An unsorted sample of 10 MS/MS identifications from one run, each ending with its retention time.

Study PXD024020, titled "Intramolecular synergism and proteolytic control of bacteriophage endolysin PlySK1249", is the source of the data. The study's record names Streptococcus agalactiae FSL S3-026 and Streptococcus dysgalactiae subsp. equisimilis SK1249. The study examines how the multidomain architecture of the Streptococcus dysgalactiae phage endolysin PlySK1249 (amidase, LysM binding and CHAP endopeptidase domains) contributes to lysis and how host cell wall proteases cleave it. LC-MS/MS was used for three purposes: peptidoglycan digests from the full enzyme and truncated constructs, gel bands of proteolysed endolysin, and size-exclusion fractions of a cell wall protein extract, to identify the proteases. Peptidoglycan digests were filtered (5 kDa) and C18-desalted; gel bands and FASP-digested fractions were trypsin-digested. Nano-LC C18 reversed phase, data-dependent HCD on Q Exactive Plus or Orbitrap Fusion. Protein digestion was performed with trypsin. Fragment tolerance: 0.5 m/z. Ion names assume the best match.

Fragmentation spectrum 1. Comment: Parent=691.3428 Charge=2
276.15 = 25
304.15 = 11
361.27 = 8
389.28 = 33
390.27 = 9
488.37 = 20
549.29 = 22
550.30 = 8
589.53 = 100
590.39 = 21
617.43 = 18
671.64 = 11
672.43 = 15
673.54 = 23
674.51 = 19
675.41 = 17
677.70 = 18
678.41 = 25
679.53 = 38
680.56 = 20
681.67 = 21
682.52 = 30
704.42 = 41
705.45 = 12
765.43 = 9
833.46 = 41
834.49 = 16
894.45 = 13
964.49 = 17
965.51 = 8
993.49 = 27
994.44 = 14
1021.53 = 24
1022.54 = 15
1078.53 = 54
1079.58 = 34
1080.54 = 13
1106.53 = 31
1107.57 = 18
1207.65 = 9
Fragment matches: y2 +TR 276.15; y3 +I 389.28; y4 +V 488.37; y5 +E 617.43; y6 +S 704.42; y7 +E 833.46; y8 +M 964.49; y9 +G 1021.53; y10 +G 1078.53; y11 2+ +V 589.53; b3 +GFV 304.15; b4 +G 361.27; b6 +GM 549.29; b7 +E 678.41; b8 +S 765.43; b9 +E 894.45; b10 +V 993.49; b11 +I 1106.53; b12 +T 1207.65; parent-H2O 2+ 682.52; b6 isotope 550.30; y6 isotope 705.45; y7 isotope 834.49; y8 isotope 965.51; b10 isotope 994.44; y9 isotope 1022.54; y10 isotope 1079.58; b11 isotope 1107.57
Proposed peptides: {"GFVGGMESEVITR": "99%"}
RT: 53.4 min

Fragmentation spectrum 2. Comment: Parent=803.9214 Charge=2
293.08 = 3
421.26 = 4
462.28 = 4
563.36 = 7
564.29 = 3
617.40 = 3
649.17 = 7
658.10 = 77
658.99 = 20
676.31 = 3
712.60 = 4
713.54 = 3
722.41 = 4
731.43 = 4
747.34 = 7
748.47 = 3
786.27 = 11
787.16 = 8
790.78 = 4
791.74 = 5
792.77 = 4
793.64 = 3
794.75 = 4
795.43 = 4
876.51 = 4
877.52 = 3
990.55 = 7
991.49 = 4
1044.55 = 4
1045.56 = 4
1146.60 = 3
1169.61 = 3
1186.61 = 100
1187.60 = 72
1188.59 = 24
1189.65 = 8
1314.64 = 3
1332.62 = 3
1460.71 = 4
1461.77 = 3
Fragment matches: y4 462.28; y5 +T 563.36; y6 +I 676.31; y7 +A 747.34; y8 +E 876.51; y9 +N 990.55; y11 +PV 1186.61; y12 2+ +K 658.10; b2 +YE 293.08; b3 +K 421.26; b5 +PV 617.40; b6 +N 731.43; b9 +EAI 1044.55; b13 1460.71; y11-NH3 1169.61; b12-NH3 1314.64; y5 isotope 564.29; y7 isotope 748.47; y9 isotope 991.49; b9 isotope 1045.56; y11 isotope 1187.60; b13 isotope 1461.77
Proposed peptides: {"YEKPVNEAITSVEK": "99%"}
RT: 40.9 min

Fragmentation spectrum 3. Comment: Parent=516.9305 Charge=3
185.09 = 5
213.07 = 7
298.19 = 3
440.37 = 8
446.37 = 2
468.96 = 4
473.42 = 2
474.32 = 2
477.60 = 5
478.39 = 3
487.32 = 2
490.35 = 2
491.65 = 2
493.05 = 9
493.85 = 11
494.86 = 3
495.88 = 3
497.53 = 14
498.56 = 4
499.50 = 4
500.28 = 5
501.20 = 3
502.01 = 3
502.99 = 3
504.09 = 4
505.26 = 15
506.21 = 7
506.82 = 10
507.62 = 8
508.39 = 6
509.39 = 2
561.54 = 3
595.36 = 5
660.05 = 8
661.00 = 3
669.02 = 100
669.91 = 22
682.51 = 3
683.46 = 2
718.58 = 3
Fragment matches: y5 595.36; y6 +S 682.51; y8 2+ +HQ 474.32; y10 2+ +SS 561.54; y12 2+ +SQ 669.02; y13 2+ +V 718.58; b2 +LV 213.07; y12-H2O 2+ 660.05
Proposed peptides: {"LVSQSSHQSPQLTH": "99%"}
RT: 30.4 min

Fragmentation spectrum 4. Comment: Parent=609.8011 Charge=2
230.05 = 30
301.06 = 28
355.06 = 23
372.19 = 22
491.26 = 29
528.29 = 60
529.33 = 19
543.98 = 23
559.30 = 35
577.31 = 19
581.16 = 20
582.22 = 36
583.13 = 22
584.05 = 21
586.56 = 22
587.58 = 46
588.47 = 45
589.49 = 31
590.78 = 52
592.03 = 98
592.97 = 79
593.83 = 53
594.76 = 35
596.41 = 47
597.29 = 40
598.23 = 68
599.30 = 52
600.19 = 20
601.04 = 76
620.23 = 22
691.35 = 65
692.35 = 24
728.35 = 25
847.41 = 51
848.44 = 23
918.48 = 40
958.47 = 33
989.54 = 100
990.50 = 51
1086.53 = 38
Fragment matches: y4 491.26; y5 +E 620.23; y6 +A 691.35; y8 +GV 847.41; y9 +A 918.48; y10 +A 989.54; y11 2+ +Q 559.30; b2 +TQ 230.05; b3 +A 301.06; b4 +A 372.19; b6 +GV 528.29; b8 +AE 728.35; b10 +TE 958.47; b11 +K 1086.53; b11 2+ 543.98; b4-NH3 355.06; parent-H2O 2+ 601.04; b6 isotope 529.33; y6 isotope 692.35; y8 isotope 848.44; y10 isotope 990.50
Proposed peptides: {"TQAAGVAETEKN": "99%"}
RT: 26.1 min

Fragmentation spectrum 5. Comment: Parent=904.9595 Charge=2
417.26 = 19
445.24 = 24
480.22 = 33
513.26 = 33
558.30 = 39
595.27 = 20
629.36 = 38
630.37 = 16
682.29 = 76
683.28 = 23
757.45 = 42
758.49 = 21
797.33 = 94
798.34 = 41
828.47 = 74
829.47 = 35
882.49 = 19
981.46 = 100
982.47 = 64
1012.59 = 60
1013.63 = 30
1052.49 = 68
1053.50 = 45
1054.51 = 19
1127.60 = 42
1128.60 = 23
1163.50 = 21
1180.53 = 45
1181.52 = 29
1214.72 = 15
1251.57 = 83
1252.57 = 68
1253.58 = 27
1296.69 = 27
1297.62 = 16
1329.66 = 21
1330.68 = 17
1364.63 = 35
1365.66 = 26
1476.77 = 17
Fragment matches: y4 480.22; y5 +D 595.27; y6 +S 682.29; y7 +D 797.33; y9 +AL 981.46; y10 +A 1052.49; y11 +Q 1180.53; y12 +A 1251.57; y13 +I 1364.63; b4 445.24; b5 +I 558.30; b6 +A 629.36; b7 +Q 757.45; b8 +A 828.47; b10 +AL 1012.59; b11 +D 1127.60; b12 +S 1214.72; b13 +D 1329.66; b14 +F 1476.77; y11-NH3 1163.50; b9-NH3 882.49; a4 417.26; b6 isotope 630.37; y6 isotope 683.28; b7 isotope 758.49; y7 isotope 798.34; b8 isotope 829.47; y9 isotope 982.47; b10 isotope 1013.63; y10 isotope 1053.50; b11 isotope 1128.60; y11 isotope 1181.52; y12 isotope 1252.57; b13 isotope 1330.68; y13 isotope 1365.66
Proposed peptides: {"PSFIIAQAALDSDFGEK": "99%"}
RT: 71.0 min

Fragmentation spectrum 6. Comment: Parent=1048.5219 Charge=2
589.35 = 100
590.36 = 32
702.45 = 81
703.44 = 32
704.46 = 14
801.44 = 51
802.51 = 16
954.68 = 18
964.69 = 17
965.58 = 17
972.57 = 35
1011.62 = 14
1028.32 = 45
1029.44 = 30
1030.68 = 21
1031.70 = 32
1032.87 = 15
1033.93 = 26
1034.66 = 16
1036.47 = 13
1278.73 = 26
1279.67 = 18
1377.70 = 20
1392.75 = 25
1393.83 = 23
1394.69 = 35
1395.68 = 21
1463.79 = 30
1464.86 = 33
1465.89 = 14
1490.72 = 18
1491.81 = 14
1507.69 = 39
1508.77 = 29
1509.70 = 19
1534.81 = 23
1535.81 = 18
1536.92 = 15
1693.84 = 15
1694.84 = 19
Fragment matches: y4 589.35; y5 +I 702.45; y6 +V 801.44; y7 +Y 964.69; y10 +NIS 1278.73; y11 +N 1392.75; y12 +A 1463.79; y13 +A 1534.81; y16 2+ +QNM 954.68; b13 1394.69; b14 +I 1507.69; b15 +W 1693.84; y8-NH3 1034.66; b13-NH3 1377.70; b14-NH3 1490.72; y4 isotope 590.36; y5 isotope 703.44; y6 isotope 802.51; y10 isotope 1279.67; y11 isotope 1393.83; b13 isotope 1395.68; y12 isotope 1464.86; b14-NH3 isotope 1491.81; b14 isotope 1508.77; y13 isotope 1535.81; b15 isotope 1694.84
Proposed peptides: {"STQNMAANNISYVIWQQK": "99%"}
RT: 62.8 min

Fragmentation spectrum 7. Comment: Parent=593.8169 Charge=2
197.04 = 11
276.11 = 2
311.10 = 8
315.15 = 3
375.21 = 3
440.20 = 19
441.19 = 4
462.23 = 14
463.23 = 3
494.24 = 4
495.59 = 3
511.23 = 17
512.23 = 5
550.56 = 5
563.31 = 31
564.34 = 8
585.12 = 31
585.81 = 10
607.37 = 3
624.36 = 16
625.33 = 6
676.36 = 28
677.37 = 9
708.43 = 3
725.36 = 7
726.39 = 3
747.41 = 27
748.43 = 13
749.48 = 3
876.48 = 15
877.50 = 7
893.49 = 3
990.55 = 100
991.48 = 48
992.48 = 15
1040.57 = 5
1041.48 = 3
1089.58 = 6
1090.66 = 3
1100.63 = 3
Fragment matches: y2 +EK 276.11; y3 +V 375.21; y4 +S 462.23; y5 +T 563.31; y6 +I 676.36; y7 +A 747.41; y8 +E 876.48; y9 +N 990.55; y10 +V 1089.58; b2 +PV 197.04; b3 +N 311.10; b4 +E 440.20; b5 +A 511.23; b6 +I 624.36; b7 +T 725.36; b10 +SVE 1040.57; b5-NH3 494.24; b6-NH3 607.37; b7-NH3 708.43; b9-H2O 893.49; parent-H2O 2+ 585.12; parent-NH3 2+ 585.81; b4 isotope 441.19; y4 isotope 463.23; b5 isotope 512.23; y5 isotope 564.34; b6 isotope 625.33; y6 isotope 677.37; b7 isotope 726.39; y7 isotope 748.43; y8 isotope 877.50; y9 isotope 991.48; b10 isotope 1041.48; y10 isotope 1090.66
Proposed peptides: {"PVNEAITSVEK": "99%"}
RT: 39.2 min

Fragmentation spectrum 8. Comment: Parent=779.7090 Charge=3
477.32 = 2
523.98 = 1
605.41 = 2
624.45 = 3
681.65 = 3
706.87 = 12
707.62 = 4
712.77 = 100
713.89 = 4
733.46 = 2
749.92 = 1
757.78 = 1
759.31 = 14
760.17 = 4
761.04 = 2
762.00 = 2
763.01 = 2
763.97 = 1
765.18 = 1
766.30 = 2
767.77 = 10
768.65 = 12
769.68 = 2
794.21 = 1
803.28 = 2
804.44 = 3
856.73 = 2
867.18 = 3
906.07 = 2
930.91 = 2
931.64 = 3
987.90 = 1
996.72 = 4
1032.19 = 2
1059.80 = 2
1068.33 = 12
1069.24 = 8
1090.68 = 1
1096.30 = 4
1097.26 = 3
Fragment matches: y5 605.41; y7 +AQ 804.44; y11 2+ 624.45; y12 2+ +N 681.65; y19 2+ 1068.33; y19 3+ 712.77; b14 2+ 767.77; b16 2+ +AQ 867.18; b18 2+ +QM 996.72; b19 2+ +A 1032.19; b20 2+ +Q 1096.30; b14-NH3 2+ 759.31
Proposed peptides: {"TTPQVVNHVNSNNQAQQMAQK": "90%"}
RT: 34.4 min

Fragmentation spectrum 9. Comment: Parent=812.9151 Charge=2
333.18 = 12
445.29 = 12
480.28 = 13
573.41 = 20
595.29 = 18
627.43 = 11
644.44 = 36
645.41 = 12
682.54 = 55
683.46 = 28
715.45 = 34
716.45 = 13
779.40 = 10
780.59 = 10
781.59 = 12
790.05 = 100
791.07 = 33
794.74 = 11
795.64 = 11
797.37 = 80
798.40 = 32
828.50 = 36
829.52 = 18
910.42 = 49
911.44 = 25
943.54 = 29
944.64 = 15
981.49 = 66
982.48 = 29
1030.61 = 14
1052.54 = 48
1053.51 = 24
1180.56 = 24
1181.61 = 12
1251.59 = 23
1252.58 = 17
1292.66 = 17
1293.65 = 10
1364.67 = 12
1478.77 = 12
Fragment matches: y3 +GEK 333.18; y4 +F 480.28; y5 +D 595.29; y7 +DS 797.37; y8 +L 910.42; y9 +A 981.49; y10 +A 1052.54; y11 +Q 1180.56; y12 +A 1251.59; y13 +I 1364.67; b4 445.29; b5 +Q 573.41; b6 +A 644.44; b7 +A 715.45; b8 +L 828.50; b9 +D 943.54; b10 +S 1030.61; b12 +DF 1292.66; b14 +GE 1478.77; y7-H2O 779.40; b6-NH3 627.43; b6 isotope 645.41; b7 isotope 716.45; y7 isotope 798.40; b8 isotope 829.52; y8 isotope 911.44; b9 isotope 944.64; y9 isotope 982.48; y10 isotope 1053.51; y11 isotope 1181.61; y12 isotope 1252.58; b12 isotope 1293.65
Proposed peptides: {"FIIAQAALDSDFGEK": "99%"}
RT: 65.1 min

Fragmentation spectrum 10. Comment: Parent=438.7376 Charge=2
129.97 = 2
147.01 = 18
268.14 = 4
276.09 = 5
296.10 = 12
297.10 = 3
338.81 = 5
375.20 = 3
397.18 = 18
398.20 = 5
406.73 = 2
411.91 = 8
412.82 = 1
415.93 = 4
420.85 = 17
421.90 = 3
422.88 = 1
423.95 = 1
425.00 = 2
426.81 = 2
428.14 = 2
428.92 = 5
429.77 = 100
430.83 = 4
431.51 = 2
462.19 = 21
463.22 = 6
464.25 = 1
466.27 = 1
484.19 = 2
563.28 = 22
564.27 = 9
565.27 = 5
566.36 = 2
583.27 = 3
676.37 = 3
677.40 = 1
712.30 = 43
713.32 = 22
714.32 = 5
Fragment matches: y1 +K 147.01; y2 +E 276.09; y3 +V 375.20; y4 +S 462.19; y5 +T 563.28; y6 +I 676.37; y6 2+ 338.81; y1-NH3 129.97; b3-H2O 296.10; b4-H2O 397.18; b5-H2O 484.19; b6-H2O 583.27; b7-H2O 712.30; parent-H2O 2+ 429.77; b4-H2O isotope 398.20; y4 isotope 463.22; y5 isotope 564.27; y6 isotope 677.40; b7-H2O isotope 713.32
Proposed peptides: {"EAITSVEK": "99%"}
RT: 31.4 min